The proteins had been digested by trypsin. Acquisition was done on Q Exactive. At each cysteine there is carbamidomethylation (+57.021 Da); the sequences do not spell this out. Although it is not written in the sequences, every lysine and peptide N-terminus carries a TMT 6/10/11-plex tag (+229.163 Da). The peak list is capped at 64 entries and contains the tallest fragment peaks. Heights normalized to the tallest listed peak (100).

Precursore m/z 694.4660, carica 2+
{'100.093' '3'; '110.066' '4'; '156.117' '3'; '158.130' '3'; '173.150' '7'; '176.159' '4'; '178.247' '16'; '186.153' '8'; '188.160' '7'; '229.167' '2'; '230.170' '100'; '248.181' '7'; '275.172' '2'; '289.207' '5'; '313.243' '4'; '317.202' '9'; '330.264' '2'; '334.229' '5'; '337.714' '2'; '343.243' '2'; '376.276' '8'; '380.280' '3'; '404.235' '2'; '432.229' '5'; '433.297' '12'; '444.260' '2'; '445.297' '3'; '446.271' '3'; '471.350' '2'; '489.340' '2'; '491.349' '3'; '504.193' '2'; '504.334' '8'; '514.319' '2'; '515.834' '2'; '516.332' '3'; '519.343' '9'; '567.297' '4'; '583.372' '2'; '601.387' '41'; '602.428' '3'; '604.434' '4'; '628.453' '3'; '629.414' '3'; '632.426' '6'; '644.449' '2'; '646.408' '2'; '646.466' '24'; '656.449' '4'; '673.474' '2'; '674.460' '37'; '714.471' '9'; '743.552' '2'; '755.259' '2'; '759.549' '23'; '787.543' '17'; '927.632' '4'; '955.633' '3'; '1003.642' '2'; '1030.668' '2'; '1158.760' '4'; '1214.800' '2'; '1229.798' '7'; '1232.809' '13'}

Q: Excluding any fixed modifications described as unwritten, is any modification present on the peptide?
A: No reportable modification.

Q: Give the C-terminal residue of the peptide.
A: Lysine, i.e. K.

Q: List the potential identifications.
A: SKLPAGK [firm]

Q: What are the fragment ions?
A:
230.170	cleaved tag
289.207	a1
317.202	b1
376.276	y1
433.297	y2
471.350	internal-KL
504.334	y3
583.372	y4-H2O
601.387	y4
646.466	a2
656.449	b2-H2O
674.460	b2
714.471	y5
759.549	a3
787.543	b3
955.633	b5